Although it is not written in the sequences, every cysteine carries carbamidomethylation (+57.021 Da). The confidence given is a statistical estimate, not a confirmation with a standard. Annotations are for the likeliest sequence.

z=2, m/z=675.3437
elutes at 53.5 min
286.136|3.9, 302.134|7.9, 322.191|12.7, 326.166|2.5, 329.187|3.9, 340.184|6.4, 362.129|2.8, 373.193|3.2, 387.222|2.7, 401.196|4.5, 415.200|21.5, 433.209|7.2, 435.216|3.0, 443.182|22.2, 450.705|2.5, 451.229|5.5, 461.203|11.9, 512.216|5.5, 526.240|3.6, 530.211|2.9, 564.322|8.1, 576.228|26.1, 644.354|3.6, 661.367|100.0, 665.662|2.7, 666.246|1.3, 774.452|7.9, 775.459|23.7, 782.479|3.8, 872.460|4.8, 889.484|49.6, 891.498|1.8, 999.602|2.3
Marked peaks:
302.134: internal-SVD
322.191: y2
340.184: internal-PIE
362.129: b3
433.209: a4
451.229: y3
461.203: b4
564.322: y4
576.228: b5
661.367: y5
774.452: y6
872.460: y7-17
889.484: y7
Leading candidate: (-17.03)-QYSVDLPIEFR
Confidence: secure
Formula: C63H92N14O19
Monoisotopic mass: 1348.6663 Da
Bonds covered: 7 of 10
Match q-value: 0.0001
Observed mass: 1348.673 Da
Order not fixed by the main ion series: Q1-S3, F10-R11

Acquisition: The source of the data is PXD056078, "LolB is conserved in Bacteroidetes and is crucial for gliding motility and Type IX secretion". In terms of species, the sample is from Flavobacterium johnsoniae. The enzyme used for digestion was trypsin. Note that the instrument was timsTOF Pro.